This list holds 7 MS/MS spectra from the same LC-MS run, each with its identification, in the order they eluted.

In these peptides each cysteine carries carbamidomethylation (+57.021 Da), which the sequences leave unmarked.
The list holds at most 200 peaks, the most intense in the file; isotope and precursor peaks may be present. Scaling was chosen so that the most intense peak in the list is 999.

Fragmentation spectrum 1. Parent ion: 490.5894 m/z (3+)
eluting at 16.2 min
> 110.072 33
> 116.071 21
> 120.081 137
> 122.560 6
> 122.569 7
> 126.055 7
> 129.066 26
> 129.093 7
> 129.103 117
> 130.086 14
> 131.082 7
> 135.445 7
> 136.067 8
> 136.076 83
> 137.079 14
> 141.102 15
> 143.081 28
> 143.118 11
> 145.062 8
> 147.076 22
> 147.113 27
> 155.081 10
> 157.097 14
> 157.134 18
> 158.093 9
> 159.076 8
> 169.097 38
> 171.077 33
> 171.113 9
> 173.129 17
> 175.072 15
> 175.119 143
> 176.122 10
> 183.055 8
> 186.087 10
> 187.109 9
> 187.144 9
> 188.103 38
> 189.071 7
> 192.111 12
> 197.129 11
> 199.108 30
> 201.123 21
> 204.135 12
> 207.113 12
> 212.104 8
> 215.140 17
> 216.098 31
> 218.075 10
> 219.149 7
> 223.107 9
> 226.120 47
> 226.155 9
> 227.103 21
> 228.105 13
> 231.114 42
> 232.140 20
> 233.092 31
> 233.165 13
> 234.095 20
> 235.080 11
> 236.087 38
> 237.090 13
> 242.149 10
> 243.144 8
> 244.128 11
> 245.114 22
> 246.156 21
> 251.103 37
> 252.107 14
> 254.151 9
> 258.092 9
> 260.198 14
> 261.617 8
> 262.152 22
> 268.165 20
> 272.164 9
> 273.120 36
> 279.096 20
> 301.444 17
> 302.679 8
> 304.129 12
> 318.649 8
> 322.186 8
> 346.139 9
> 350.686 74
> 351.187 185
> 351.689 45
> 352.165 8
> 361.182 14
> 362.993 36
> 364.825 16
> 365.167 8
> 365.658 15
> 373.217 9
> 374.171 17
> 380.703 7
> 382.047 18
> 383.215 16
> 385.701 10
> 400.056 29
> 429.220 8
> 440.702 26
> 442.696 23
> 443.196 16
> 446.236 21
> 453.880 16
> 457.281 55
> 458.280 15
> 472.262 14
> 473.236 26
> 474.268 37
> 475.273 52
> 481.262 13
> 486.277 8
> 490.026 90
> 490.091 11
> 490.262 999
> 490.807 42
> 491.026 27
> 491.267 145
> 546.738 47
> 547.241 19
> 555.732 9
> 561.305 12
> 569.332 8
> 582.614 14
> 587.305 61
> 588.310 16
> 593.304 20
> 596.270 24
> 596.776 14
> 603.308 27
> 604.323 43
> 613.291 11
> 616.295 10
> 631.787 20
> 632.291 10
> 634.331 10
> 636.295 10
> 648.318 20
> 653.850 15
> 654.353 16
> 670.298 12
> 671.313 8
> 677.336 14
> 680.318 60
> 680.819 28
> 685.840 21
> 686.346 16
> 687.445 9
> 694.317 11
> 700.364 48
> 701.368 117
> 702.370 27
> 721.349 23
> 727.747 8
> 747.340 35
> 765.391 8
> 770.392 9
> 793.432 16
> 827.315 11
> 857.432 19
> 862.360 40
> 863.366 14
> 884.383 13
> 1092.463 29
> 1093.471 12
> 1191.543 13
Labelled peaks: 175.12 -> y1; 373.22 -> y3; 770.39 -> y6; 385.70 -> y6++; 857.43 -> y7; 429.22 -> y7++; 593.30 -> y10++; 685.84 -> y12++; 157.10 -> b2; 700.36 -> b7; 648.32 -> b12++; 158.09 -> y1-NH3; 793.43 -> y7-CH4SO; 561.31 -> y10-CH4SO++; 653.85 -> y12-CH4SO++; 677.34 -> y12-NH3++; 129.10 -> a2; 110.07 -> imm. H; 176.12 -> y1 isotope; 654.35 -> y12-CH4SO++ isotope; 686.35 -> y12++ isotope
Interpretation: VGQTNISHM(+15.99)LTPR - almost certain
Monoisotopic mass: 1468.7456 Da; Species: Danio rerio; Stretches of unproven order: T4-I6, H8-L10, T11-P12

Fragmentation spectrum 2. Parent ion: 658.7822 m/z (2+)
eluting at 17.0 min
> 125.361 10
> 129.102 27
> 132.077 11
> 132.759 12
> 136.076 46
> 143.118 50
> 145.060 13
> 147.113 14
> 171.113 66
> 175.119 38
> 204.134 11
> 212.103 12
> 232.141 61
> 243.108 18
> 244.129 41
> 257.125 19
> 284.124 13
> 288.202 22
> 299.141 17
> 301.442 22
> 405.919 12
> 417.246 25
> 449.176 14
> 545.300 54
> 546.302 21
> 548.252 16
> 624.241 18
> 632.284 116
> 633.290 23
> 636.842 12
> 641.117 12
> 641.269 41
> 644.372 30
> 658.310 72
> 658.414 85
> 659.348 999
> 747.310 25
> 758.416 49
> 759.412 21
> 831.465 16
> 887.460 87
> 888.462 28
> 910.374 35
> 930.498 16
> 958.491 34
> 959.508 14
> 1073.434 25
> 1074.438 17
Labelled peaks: 147.11 -> y1; 632.28 -> y5; 747.31 -> y6; 910.37 -> y7; 1073.43 -> y8; 145.06 -> b2; 244.13 -> b3; 129.10 -> y1-H2O; 136.08 -> imm. Y; 633.29 -> y5 isotope; 1074.44 -> y8 isotope
Interpretation: SGVYYDPNCNK - almost certain
Monoisotopic mass: 1315.5503 Da; Species: Danio rerio; Stretches of unproven order: S1-G2, P7-N10

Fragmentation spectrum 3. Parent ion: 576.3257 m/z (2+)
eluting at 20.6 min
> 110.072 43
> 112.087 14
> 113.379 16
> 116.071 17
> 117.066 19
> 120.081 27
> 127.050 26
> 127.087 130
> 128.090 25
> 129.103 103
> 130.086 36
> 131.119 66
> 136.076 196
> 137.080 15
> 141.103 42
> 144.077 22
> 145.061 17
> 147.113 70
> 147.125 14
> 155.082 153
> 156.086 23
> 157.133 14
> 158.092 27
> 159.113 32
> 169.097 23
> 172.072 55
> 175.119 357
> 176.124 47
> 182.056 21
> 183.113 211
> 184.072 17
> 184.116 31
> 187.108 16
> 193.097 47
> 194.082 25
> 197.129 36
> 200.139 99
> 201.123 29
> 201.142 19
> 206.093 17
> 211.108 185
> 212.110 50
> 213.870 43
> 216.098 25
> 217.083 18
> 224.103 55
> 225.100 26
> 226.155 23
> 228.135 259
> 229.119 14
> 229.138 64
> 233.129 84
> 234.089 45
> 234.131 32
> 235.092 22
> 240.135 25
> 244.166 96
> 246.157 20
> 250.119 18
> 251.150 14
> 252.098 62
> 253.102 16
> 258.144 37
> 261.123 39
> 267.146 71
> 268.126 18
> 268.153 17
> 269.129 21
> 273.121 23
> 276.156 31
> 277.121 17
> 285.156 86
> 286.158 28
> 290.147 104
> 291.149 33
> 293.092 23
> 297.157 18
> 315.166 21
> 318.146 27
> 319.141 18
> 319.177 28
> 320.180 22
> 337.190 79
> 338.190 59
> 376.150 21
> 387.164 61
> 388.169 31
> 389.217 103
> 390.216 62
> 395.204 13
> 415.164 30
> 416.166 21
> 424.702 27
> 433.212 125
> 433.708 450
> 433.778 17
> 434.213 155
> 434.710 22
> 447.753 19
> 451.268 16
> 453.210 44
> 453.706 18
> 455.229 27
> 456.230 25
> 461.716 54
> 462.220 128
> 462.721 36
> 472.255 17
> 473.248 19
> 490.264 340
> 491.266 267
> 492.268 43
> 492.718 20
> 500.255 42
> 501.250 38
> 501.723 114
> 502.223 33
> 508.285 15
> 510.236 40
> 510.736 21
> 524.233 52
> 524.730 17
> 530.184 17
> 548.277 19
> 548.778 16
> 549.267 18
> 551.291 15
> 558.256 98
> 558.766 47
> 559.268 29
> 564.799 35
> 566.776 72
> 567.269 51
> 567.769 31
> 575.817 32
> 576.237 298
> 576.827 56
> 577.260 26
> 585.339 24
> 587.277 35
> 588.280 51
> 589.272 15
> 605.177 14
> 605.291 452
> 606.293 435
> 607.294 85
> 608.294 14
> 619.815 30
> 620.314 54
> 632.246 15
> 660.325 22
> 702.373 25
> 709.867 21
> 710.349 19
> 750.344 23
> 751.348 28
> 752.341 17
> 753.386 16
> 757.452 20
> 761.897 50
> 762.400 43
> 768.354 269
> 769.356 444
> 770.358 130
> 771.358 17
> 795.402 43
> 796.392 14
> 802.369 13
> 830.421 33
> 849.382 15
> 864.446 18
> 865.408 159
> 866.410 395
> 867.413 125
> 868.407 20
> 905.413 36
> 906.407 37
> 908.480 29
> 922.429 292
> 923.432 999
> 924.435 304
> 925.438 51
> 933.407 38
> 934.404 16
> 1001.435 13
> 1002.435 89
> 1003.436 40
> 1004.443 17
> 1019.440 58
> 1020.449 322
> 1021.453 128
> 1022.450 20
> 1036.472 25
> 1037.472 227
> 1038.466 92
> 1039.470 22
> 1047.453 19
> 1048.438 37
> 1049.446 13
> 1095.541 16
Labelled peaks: 147.11 -> y1; 244.17 -> y2; 757.45 -> y7; 447.75 -> y8++; 258.14 -> b3; 395.20 -> b4; 508.29 -> b5; 795.40 -> b8; 908.48 -> b9; 129.10 -> y1-H2O; 130.09 -> y1-NH3; 226.16 -> y2-H2O; 240.14 -> b3-H2O; 110.07 -> imm. H
Interpretation: LGSHITGEIPK - highly likely
Monoisotopic mass: 1150.6346 Da; Species: Danio rerio; Stretches of unproven order: L1-S3, T6-E8
Probable co-eluting peptide: LNGPYDTVDR, charge 2, m/z 575.28; its peaks: 175.12 -> y1; 228.14 -> b2; 285.16 -> b3; 290.15 -> y2; 389.22 -> y3; 490.26 -> y4; 605.29 -> y5; 768.35 -> y6; 865.41 -> y7; 922.43 -> y8; 1036.47 -> y9

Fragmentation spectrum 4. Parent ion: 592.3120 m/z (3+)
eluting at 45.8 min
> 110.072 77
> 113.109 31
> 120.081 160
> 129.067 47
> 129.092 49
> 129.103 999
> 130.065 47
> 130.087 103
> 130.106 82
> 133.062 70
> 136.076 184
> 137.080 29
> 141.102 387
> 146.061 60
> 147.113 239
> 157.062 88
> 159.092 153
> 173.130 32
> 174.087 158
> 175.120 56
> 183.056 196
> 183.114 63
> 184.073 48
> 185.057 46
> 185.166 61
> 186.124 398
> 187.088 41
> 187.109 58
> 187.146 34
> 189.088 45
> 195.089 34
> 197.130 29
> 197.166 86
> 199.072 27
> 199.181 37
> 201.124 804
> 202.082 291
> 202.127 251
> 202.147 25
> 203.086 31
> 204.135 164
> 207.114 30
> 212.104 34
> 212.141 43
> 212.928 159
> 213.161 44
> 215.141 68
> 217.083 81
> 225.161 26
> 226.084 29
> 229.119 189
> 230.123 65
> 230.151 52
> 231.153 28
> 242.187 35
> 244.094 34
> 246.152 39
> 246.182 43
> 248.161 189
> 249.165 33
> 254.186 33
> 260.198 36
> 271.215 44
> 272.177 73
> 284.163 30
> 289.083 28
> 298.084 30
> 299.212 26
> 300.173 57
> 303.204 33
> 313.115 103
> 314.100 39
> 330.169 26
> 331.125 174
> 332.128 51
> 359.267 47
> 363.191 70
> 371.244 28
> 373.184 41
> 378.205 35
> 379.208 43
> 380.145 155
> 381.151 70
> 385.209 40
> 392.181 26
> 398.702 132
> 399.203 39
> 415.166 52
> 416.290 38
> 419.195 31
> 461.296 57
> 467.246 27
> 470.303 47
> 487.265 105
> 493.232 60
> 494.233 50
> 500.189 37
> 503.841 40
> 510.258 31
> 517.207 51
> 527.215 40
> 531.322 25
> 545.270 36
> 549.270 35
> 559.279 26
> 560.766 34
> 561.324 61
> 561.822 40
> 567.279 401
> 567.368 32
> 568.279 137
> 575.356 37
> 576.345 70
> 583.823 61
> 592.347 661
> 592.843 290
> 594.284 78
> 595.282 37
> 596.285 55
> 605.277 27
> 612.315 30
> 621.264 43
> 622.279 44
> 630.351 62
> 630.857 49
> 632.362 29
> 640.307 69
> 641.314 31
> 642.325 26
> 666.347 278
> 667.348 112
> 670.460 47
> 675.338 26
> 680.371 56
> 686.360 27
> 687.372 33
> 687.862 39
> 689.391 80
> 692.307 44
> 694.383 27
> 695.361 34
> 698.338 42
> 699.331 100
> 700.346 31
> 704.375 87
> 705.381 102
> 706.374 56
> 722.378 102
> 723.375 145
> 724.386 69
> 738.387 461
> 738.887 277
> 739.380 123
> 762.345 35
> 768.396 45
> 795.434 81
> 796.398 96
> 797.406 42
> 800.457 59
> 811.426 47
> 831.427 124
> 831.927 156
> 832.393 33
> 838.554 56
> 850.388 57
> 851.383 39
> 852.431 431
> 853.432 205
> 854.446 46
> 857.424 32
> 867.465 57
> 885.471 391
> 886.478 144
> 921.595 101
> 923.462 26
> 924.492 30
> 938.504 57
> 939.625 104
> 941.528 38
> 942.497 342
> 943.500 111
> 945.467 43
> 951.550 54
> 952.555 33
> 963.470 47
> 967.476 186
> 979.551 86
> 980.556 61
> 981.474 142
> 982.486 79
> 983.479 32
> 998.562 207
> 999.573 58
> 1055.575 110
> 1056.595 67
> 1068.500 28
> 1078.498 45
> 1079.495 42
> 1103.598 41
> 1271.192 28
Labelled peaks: 175.12 -> y1; 487.27 -> y4; 796.40 -> y7; 398.70 -> y7++; 1103.60 -> y10; 630.35 -> y11++; 687.86 -> y12++; 738.39 -> y13++; 831.43 -> y14++; 300.17 -> b2; 385.21 -> b6++; 979.55 -> b8; 272.18 -> a2; 951.55 -> a8; 159.09 -> imm. W; 399.20 -> y7++ isotope; 630.86 -> y11++ isotope; 738.89 -> y13++ isotope; 797.41 -> y7 isotope; 831.93 -> y14++ isotope; 952.56 -> a8 isotope; 980.56 -> b8 isotope
Interpretation: IWTDRPPLPPDNPTR - highly likely
Monoisotopic mass: 1773.9162 Da; Species: Danio rerio; Stretches of unproven order: P7-L8, P9-D11, N12-T14
Probable co-eluting peptide: NSEWVGFDTK, charge 2, m/z 591.78; its peaks: 147.11 -> y1; 202.08 -> b2; 248.16 -> y2; 331.13 -> b3; 363.19 -> y3; 510.26 -> y4; 517.21 -> b4; 567.28 -> y5; 666.35 -> y6; 852.43 -> y7; 981.47 -> y8; 1068.50 -> y9

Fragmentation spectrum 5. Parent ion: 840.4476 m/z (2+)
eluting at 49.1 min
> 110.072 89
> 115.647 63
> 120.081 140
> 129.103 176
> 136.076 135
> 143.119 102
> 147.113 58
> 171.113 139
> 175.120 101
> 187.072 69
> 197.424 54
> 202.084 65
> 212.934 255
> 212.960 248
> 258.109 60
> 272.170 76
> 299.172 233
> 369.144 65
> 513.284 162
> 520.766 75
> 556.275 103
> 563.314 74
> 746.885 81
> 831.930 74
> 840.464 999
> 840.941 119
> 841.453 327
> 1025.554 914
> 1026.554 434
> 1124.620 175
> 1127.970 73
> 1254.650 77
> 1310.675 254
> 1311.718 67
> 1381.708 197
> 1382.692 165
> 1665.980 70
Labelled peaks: 175.12 -> y1; 1025.55 -> y8; 513.28 -> y8++; 1124.62 -> y9; 1310.68 -> y11; 1381.71 -> y12; 171.11 -> b2; 299.17 -> b3; 556.28 -> b6; 746.89 -> y13-NH3++; 143.12 -> a2; 831.93 -> p-NH3++; 187.07 -> internal GE; 258.11 -> internal AGE; 110.07 -> imm. H; 120.08 -> imm. F; 1026.55 -> y8 isotope
Interpretation: AVQAGEVPFNHEILR - highly likely
Monoisotopic mass: 1678.8791 Da; Species: Danio rerio; Stretches of unproven order: A1-V2, G5-E6, P8-L14

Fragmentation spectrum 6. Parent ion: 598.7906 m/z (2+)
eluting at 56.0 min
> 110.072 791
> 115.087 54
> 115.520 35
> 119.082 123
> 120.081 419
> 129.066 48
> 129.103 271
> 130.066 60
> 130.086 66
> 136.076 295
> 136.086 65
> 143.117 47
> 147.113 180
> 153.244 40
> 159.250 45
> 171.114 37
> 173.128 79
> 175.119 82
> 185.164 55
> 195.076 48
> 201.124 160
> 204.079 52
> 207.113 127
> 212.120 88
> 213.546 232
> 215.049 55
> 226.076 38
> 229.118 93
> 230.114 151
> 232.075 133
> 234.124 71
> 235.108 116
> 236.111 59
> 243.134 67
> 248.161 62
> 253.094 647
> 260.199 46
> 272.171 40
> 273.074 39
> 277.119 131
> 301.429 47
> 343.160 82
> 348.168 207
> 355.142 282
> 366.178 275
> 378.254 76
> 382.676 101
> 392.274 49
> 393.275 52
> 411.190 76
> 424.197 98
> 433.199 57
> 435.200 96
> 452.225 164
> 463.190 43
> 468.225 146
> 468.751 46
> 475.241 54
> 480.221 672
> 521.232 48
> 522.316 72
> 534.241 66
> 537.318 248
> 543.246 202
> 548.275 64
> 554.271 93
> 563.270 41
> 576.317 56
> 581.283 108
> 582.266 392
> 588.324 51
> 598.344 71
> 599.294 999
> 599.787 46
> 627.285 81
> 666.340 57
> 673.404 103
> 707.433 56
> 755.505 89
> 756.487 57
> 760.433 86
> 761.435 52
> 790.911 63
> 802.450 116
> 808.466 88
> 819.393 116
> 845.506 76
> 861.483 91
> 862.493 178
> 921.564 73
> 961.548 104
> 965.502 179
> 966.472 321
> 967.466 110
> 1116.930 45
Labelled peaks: 147.11 -> y1; 260.20 -> y2; 673.40 -> y6; 802.45 -> y7; 965.50 -> y8; 563.27 -> y9++; 232.08 -> b2; 129.10 -> y1-H2O; 130.09 -> y1-NH3; 554.27 -> y9-H2O++; 204.08 -> a2; 136.08 -> imm. Y
Interpretation: ACYEGGWLIK - highly likely
Monoisotopic mass: 1195.5696 Da; Species: Danio rerio; Stretches of unproven order: G5-L8

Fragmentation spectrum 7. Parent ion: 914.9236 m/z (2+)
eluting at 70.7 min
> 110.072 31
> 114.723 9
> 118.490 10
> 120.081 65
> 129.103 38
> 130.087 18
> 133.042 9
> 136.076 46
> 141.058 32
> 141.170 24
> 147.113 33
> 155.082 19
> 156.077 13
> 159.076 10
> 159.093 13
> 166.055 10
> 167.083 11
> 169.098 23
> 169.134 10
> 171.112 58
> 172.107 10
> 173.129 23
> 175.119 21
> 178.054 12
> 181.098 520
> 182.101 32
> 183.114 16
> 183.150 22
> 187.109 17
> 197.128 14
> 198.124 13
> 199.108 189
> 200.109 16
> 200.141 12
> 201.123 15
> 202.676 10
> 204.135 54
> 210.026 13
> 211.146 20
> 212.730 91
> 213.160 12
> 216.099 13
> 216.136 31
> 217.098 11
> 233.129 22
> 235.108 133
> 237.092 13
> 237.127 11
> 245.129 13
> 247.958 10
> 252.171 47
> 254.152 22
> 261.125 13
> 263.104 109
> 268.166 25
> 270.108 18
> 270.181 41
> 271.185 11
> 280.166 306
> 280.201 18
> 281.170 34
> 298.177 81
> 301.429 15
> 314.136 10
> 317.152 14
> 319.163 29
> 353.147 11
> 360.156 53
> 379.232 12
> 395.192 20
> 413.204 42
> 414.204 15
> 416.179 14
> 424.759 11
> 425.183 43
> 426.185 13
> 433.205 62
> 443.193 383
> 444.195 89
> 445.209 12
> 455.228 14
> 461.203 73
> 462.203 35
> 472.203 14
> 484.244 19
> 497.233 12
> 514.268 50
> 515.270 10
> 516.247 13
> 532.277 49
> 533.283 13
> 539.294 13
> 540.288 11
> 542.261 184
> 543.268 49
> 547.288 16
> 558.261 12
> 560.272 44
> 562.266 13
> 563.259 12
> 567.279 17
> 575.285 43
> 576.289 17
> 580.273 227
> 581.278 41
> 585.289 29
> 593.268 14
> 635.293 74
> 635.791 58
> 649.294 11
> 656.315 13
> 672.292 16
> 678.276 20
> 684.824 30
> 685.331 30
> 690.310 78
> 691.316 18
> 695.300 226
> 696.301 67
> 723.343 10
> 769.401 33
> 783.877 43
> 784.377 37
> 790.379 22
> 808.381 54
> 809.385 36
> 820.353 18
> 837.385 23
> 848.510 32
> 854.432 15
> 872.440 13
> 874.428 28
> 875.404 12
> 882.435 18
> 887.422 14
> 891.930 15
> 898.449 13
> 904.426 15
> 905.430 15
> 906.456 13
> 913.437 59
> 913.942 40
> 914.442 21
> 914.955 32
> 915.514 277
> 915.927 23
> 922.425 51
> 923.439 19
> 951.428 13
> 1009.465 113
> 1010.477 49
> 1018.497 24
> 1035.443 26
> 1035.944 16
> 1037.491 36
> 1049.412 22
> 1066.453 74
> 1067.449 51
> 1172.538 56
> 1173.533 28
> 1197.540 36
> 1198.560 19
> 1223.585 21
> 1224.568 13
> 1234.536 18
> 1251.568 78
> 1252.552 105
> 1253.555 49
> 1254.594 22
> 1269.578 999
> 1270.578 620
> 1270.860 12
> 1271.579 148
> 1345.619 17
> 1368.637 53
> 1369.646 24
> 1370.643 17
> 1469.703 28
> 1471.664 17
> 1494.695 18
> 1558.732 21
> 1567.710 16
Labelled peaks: 147.11 -> y1; 204.14 -> y2; 319.16 -> y3; 433.21 -> y4; 580.27 -> y5; 695.30 -> y6; 808.38 -> y7; 922.43 -> y8; 1009.47 -> y9; 1269.58 -> y11; 635.29 -> y11++; 1368.64 -> y12; 684.82 -> y12++; 1469.70 -> y13; 783.88 -> y14++; 263.10 -> b2; 360.16 -> b3; 461.20 -> b4; 560.27 -> b5; 129.10 -> y1-H2O; 130.09 -> y1-NH3; 187.11 -> y2-NH3; 416.18 -> y4-NH3; 562.27 -> y5-H2O; 678.28 -> y6-NH3; 790.38 -> y7-H2O; 904.43 -> y8-H2O; 1251.57 -> y11-H2O; 1252.55 -> y11-NH3; 443.19 -> b4-H2O; 542.26 -> b5-H2O; 235.11 -> a2; 532.28 -> a5; 169.13 -> internal VP-CO; 171.11 -> internal PT-CO; 173.13 -> internal TV-CO; 181.10 -> internal PT-H2O; 183.11 -> internal TV-H2O; 197.13 -> internal VP; 199.11 -> internal PT; 201.12 -> internal TV; 233.13 -> internal PY-CO; 245.13 -> internal FP; 261.13 -> internal PY; 280.17 -> internal PTV-H2O; 298.18 -> internal PTV; 462.20 -> internal PYSN; 575.29 -> internal PYSNL; 690.31 -> internal PYSNLD; 120.08 -> imm. F; 136.08 -> imm. Y; 182.10 -> internal PT-H2O isotope; 200.11 -> internal PT isotope; 281.17 -> internal PTV-H2O isotope; 444.20 -> b4-H2O isotope; 533.28 -> a5 isotope; 543.27 -> b5-H2O isotope; 576.29 -> internal PYSNL isotope; 581.28 -> y5 isotope; 635.79 -> y11++ isotope; 685.33 -> y12++ isotope; 691.32 -> internal PYSNLD isotope; 696.30 -> y6 isotope; 784.38 -> y14++ isotope; 809.39 -> y7 isotope; 905.43 -> y8-H2O isotope; 1010.48 -> y9 isotope; 1253.56 -> y11-NH3 isotope; 1270.58 -> y11 isotope; 1271.58 -> y11 2nd isotope; 1369.65 -> y12 isotope; 1370.64 -> y12 2nd isotope
Interpretation: DFPTVPYSNLDFNDGK - almost certain
Monoisotopic mass: 1827.8315 Da; Species: Danio rerio; Stretches of unproven order: D1-F2, P6-Y7

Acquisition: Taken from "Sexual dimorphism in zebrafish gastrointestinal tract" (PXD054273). The sample was sourced from Danio rerio. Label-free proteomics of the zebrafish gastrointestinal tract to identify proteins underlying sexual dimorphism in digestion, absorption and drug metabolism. The sample: material: gastrointestinal tract. Proteolysis: trypsin. Precursors were fragmented using HCD; instrument: Q Exactive HF.